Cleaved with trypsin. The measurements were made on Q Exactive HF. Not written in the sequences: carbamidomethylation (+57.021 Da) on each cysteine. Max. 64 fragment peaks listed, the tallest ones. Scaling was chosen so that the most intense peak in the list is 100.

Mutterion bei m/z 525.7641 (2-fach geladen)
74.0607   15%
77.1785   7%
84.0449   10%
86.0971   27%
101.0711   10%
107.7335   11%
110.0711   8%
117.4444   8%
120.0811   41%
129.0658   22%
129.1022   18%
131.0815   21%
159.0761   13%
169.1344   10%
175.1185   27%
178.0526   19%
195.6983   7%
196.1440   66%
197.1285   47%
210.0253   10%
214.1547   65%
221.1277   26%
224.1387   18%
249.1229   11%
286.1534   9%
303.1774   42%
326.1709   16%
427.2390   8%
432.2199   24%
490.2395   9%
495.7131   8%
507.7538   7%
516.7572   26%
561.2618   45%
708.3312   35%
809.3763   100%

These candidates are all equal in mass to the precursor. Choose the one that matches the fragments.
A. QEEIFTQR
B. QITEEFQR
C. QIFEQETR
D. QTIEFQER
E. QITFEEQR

QITFEEQR, labeled E. Ion types: b and y; matched: 2 for A, 4 for B, 2 for C, 3 for D and 6 for E.

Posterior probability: 99%
Ion assignments: 74.0607 (immonium T) | 84.0449 (immonium E-H2O) | 86.0971 (immonium L/I) | 101.0711 (a1) | 120.0811 (immonium F) | 175.1185 (y1) | 214.1547 (a2) | 221.1277 (int TF-CO) | 224.1387 (b2-H2O) | 249.1229 (int TF) | 286.1534 (y2-NH3) | 303.1774 (y2) | 326.1709 (b3-NH3) | 432.2199 (y3) | 516.7572 (p-H2O++) | 561.2618 (y4) | 708.3312 (y5) | 809.3763 (y6)